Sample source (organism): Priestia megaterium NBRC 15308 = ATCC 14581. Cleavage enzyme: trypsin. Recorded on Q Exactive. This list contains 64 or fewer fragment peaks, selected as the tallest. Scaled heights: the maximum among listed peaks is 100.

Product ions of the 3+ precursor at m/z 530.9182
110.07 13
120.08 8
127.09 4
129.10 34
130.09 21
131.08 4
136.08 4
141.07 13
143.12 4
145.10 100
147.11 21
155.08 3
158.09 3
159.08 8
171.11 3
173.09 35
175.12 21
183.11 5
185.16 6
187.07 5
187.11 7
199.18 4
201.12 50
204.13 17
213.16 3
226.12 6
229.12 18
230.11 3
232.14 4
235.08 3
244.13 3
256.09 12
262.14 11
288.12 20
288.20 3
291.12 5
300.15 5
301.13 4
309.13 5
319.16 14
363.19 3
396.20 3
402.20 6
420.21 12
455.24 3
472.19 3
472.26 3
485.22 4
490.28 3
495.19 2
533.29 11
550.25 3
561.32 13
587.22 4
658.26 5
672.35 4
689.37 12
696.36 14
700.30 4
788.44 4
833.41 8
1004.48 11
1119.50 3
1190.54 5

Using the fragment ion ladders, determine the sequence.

Precursor (3+) at m/z 530.9182: neutral mass 1589.733 Da.

The y ladder begins at 19.018 (water plus a proton) and is read from the C-terminus:
y1 147.11: +128.09 = K
y2 262.14: +115.03 = D
y3 363.19: +101.05 = T
y4 420.21: +57.02 = G
y5 533.29: +113.08 = L/I
y6 696.36: +163.07 = Y
y7 833.41: +137.05 = H
y9 1004.48: +171.07 = a gap that may be G + N (this step gives no order)
y10 1119.50: +115.02 = D
y11 1190.54: +71.04 = A
MH+ exceeds the last y ion by 400.20, corresponding to a stretch of undetermined residues

b series read N-terminus first; origin at a proton (1.007):
b2 173.09: +172.08 = a gap that may be A + T (this step gives no order)
b3 288.12: +115.03 = D

b 288.12 plus y 1190.54 differs from the neutral mass plus two protons by 113.09 = L/I

That gives {172.08}DLAD{171.07}HYLGTDK; these steps do not settle the rest. L = Leu or Ile.

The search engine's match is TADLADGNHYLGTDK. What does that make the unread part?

TA weighs 172.085, for the gap of 172.08.
GN weighs 171.064, for the gap of 171.07.
Whole peptide: calculated 1589.732 Da, measured 1589.733.

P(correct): 99%
Annotated peaks:
110.07 → imm H
129.10 → y(1)-H2O+
130.09 → y(1)-NH3+
131.08 → GT-CO internal
136.08 → imm Y
141.07 → GT-H2O internal
143.12 → LG-CO internal
145.10 → a(2)+
147.11 → y(1)+
155.08 → b(2)-H2O+
159.08 → GT internal
171.11 → LG internal
173.09 → b(2)+
187.07 → AD internal
201.12 → DL-CO internal
229.12 → DL internal
244.13 → y(2)-H2O+
262.14 → y(2)+
288.12 → b(3)+
300.15 → ADL internal
301.13 → HY internal
309.13 → GNH internal
363.19 → y(3)+
402.20 → y(4)-H2O+
420.21 → y(4)+
472.19 → GNHY internal
533.29 → y(5)+
696.36 → y(6)+
833.41 → y(7)+
1004.48 → y(9)+
1119.50 → y(10)+
1190.54 → y(11)+